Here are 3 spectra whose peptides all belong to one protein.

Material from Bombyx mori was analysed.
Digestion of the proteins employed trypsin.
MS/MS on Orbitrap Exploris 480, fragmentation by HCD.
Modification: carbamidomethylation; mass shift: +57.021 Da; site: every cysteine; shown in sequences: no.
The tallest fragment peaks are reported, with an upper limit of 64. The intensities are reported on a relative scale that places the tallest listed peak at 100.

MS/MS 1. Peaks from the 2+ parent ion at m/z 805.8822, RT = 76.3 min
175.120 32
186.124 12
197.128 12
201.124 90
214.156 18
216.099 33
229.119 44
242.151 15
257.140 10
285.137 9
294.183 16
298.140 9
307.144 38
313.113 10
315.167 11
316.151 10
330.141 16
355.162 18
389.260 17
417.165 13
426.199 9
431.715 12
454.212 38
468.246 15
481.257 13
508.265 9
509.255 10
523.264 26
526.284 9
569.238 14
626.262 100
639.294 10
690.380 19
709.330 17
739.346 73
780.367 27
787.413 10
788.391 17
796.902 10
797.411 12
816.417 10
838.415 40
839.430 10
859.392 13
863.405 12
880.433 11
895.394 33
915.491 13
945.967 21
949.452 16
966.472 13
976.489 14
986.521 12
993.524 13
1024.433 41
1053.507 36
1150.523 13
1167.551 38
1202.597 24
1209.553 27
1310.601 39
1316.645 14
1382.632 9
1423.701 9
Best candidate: DLSQNSQVIGDFCK
Chance of being right: 99%
What each peak is:
ion	m/z
a2+	201.124
int(SQ)	216.099
b2+	229.119
b3-H2O+	298.140
y2+	307.144
int(SQV)	315.167
b3+	316.151
int(SQN)	330.141
b4-H2O+	426.199
y3+	454.212
y4+	569.238
y5+	626.262
y6+	739.346
y7+	838.415
y8-NH3+	949.452
y8+	966.472
y9+	1053.507
y10-NH3+	1150.523
y10+	1167.551
y12+	1382.632

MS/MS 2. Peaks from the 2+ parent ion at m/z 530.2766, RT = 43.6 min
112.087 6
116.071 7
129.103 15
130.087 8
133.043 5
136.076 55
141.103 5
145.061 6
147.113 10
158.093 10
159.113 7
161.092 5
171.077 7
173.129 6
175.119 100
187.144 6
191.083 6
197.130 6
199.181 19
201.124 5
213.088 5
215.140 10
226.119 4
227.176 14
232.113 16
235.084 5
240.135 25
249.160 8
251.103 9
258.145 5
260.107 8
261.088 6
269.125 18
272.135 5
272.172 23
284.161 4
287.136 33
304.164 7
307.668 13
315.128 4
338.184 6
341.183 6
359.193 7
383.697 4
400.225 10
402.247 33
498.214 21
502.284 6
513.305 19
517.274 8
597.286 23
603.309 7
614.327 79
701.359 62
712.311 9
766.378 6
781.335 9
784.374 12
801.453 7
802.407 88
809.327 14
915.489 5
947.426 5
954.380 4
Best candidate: GSITSPDINR
Chance of being right: 99%
What each peak is:
ion	m/z
imm R-NH3	112.087
b2+	145.061
y1-NH3+	158.093
int(SI-CO)	173.129
y1+	175.119
int(IT-CO)	187.144
int(IT-H2O)	197.130
int(SI)	201.124
int(PD)	213.088
int(IT)	215.140
b3-H2O+	240.135
b3+	258.145
y2-NH3+	272.135
y5++	307.668
b4-H2O+	341.183
b4+	359.193
y3+	402.247
y4+	517.274
y5+	614.327
y6+	701.359
y7+	802.407
y8+	915.489

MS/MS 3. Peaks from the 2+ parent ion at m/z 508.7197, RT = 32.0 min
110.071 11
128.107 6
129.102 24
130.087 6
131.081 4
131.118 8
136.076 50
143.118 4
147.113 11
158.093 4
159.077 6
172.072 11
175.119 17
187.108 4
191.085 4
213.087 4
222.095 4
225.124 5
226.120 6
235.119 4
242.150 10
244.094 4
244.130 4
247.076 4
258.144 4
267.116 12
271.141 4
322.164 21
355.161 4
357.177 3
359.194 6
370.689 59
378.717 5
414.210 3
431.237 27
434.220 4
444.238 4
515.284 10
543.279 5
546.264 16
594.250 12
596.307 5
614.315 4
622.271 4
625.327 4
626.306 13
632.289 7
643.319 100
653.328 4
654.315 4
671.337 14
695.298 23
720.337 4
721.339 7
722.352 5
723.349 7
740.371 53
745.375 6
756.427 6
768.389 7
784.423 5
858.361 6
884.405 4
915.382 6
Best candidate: TGYTCVCR
Chance of being right: 99%
What each peak is:
ion	m/z
a2+	131.081
imm Y	136.076
y1-NH3+	158.093
b2+	159.077
y1+	175.119
y3+	434.220
y4+	594.250
y5+	695.298
y6+	858.361
y7+	915.382

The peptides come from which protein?
Cubilin (A0A8R2R269).